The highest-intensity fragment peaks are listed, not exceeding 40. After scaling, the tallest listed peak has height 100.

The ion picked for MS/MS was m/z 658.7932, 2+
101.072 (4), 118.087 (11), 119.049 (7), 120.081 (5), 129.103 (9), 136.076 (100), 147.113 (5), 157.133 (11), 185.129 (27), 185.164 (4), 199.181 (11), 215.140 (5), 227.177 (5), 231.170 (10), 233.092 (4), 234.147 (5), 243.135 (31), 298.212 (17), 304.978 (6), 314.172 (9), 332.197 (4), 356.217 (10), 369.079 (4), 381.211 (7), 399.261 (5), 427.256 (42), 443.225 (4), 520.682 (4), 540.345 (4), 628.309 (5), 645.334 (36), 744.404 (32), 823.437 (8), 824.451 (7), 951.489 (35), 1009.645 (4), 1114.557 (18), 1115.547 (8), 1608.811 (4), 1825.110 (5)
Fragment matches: 147.11 is y1 +K, 234.15 is y2 +S, 381.21 is y3 +F, 129.10 is y1-H2O, 120.08 is Imm-F, 136.08 is Imm-Y
Peptide matches:
  YDGDAWDIFSK [90%]
PTMs: none
Chemical formula: C61H81N13O20
Calculated mass: 1315.5721 Da
Precursor mass error: -0.2 ppm
Bonds covered: 3 of 10
Order not fixed by the main ion series: Y1-I8

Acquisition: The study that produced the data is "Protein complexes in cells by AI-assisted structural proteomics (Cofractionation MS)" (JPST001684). Source organism: Bacillus subtilis subsp. subtilis str. 168. Conditions of this sample: strain: 168. For digestion, trypsin was used. Recorded on Q Exactive.